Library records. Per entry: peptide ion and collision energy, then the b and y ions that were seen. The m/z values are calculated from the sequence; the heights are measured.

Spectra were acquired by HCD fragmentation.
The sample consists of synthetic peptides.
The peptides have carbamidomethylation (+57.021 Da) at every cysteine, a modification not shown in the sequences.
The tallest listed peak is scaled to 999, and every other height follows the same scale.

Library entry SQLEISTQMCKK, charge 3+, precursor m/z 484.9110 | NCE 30
147.113 170 y1
216.098 949 b2
275.208 130 y2
329.182 80 b3
347.672 20 y5++
398.196 120 y6++
435.238 190 y3
441.712 380 y7++
458.225 70 b4
498.254 589 y8++
562.776 450 y9++
566.279 300 y4
619.318 999 y10++
694.337 170 y5
795.385 300 y6
882.417 869 y7
995.501 420 y8
1124.544 70 y9

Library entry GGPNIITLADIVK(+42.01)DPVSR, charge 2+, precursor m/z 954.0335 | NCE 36
175.119 50 y1
212.103 240 b3
262.151 20 y2
326.146 110 b4
439.230 160 b5
458.272 999 y4
552.314 40 b6
573.299 50 y5
653.362 20 b7
743.405 60 y6
842.473 80 y7
955.557 180 y8
1070.584 150 y9
1141.621 250 y10
1254.705 140 y11
1355.753 310 y12
1468.837 200 y13
1581.921 20 y14

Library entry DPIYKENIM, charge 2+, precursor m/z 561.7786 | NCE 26
150.058 789 y1
213.087 320 b2
263.142 130 y2
326.171 380 b3
430.711 150 b7++
455.739 90 y7++
487.253 200 b8++
489.234 120 b4
504.265 310 y8++
634.323 270 y5
746.372 70 b6
797.386 999 y6
860.415 739 b7
910.470 380 y7
973.499 619 b8

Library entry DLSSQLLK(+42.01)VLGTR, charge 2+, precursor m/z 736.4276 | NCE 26
175.119 90 y1
229.118 310 b2
276.167 140 y2
316.150 200 b3
333.188 849 y3
358.227 10 y6++
403.182 20 b4
446.272 539 y4
531.241 120 b5
535.340 60 y9++
545.341 569 y5
570.337 10 b10++
578.856 60 y10++
622.372 70 y11++
644.325 290 b6
715.446 769 y6
757.409 130 b7
828.530 999 y7
927.515 160 b8
941.614 729 y8
1026.583 210 b9
1069.673 290 y9
1139.667 110 b10
1156.705 290 y10
1196.688 10 b11
1243.737 310 y11

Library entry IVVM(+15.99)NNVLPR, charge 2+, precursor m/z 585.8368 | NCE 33
175.119 230 y1
213.160 999 b2
272.172 809 y2
312.228 130 b3
385.256 400 y3
430.226 150 y7++
484.324 170 y4
529.295 60 y9++
598.367 190 y5
687.349 110 b6
712.410 769 y6
786.418 60 b7
859.445 679 y7
958.514 799 y8
1057.582 110 y9

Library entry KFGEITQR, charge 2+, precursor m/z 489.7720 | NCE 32
175.119 140 y1
276.171 60 b2
303.178 20 y2
404.225 70 y3
462.235 10 b4
517.309 160 y4
646.352 60 y5
703.373 989 y6
804.425 10 b7
850.442 999 y7

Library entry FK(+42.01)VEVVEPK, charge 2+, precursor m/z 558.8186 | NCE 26
147.113 20 y1
244.166 390 y2
318.181 719 b2
373.208 70 y3
417.250 190 b3
472.277 70 y4
485.284 130 y8++
546.292 70 b4
571.345 90 y5
645.361 60 b5
700.388 370 y6
744.429 40 b6
799.456 999 y7
873.472 50 b7
969.562 70 y8

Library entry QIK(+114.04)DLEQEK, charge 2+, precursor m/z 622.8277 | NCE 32
147.113 370 y1
242.150 70 b2
276.155 240 y2
404.214 270 y3
484.288 60 b3
502.256 200 y7++
533.257 340 y4
558.798 50 y8++
646.341 460 y5
761.368 999 y6
841.441 60 b6
1003.505 569 y7
1098.543 40 b8
1116.589 60 y8

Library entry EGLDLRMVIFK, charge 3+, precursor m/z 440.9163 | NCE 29
147.113 400 y1
187.071 20 b2
294.181 500 y2
397.241 160 y6++
407.265 170 y3
453.783 789 y7++
506.334 50 y4
511.297 999 y8++
567.839 80 y9++
596.350 140 y10++
637.374 70 y5

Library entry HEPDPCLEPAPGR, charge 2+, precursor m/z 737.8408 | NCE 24
267.109 989 b2
329.193 50 y3
479.188 220 b4
497.283 150 y5
498.750 50 y9++
556.264 20 y10++
604.790 110 y11++
626.326 20 y6
669.311 60 y12++
978.399 70 b8
996.493 470 y9
1111.520 10 y10
1146.488 10 b10
1208.573 999 y11
1337.615 30 y12

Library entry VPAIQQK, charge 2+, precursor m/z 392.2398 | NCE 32
147.113 50 y1
197.128 60 b2
268.166 20 b3
275.171 100 y2
342.706 999 y6++
403.230 80 y3
516.314 260 y4
587.351 529 y5
684.404 300 y6

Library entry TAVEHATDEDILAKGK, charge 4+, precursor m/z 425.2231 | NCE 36
147.113 152 y1
173.092 380 b2
204.134 727 y2
258.679 76 y5++
272.160 11 b3
315.221 33 y6++
332.229 543 y3
401.203 22 b4
403.266 999 y4
413.190 11 b8++
516.350 815 y5
538.262 119 b5
609.299 98 b6
629.434 119 y6
649.341 11 y12++
710.347 11 b7
744.461 65 y7
825.374 54 b8
873.504 11 y8
988.531 22 y9
1069.443 87 b10

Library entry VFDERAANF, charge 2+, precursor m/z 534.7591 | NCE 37
166.086 170 y1
247.144 70 b2
280.129 40 y2
362.171 20 b3
578.305 90 y5
647.315 50 b5
707.347 559 y6
718.352 40 b6
789.389 80 b7
822.374 999 y7
903.432 130 b8
969.442 450 y8